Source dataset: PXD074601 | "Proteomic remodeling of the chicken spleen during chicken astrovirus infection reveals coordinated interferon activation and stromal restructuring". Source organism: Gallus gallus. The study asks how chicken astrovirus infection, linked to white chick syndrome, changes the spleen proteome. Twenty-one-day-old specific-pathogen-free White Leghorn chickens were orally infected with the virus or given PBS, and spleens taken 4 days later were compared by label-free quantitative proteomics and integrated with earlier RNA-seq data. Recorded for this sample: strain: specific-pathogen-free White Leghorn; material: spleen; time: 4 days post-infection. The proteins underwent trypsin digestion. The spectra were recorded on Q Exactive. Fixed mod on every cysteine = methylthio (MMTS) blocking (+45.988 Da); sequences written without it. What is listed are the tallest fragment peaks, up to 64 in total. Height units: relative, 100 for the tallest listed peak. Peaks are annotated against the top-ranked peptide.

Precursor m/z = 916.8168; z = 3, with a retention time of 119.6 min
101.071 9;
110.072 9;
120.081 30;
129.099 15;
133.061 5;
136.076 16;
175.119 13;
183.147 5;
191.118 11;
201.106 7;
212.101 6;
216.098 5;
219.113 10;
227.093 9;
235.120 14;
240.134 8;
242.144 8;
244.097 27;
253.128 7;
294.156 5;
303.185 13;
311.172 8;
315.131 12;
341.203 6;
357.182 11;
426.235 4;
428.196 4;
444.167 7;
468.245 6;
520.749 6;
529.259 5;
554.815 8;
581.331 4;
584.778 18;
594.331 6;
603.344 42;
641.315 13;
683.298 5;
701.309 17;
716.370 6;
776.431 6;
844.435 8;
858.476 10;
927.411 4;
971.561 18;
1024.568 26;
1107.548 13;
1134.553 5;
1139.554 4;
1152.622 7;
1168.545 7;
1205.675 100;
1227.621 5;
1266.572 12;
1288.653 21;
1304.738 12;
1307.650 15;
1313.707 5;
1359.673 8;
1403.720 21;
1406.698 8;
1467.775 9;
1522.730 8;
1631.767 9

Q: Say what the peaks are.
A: 175.119 [y1]; 858.476 [y7]; 971.561 [y8]; 554.815 [y9^2+]; 1205.675 [y10]; 603.344 [y10^2+]; 1304.738 [y11]; 1024.568 [y17^2+]; 244.097 [b2]; 315.131 [b3]; 444.167 [b4]; 701.309 [b6]; 927.411 [b8]; 520.749 [b9^2+]; 1168.545 [b10]; 584.778 [b10^2+]; 641.315 [b11^2+]; 594.331 [y10-H2O^2+]; 683.298 [b6-H2O]; 216.098 [a2]; 235.120 [internal PH]; 468.245 [internal PELQ]; 581.331 [internal PELQL]; 101.071 [immonium Q]; 110.072 [immonium H]; 136.076 [immonium Y]

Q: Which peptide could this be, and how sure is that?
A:
  DQAEKEPELQLYVPHLQNNTILR - secure, 99%

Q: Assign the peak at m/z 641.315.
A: The peak at m/z 641.315 is assigned to b11^2+, which represents the first 11 residues (DQAEKEPELQL), charge 2+.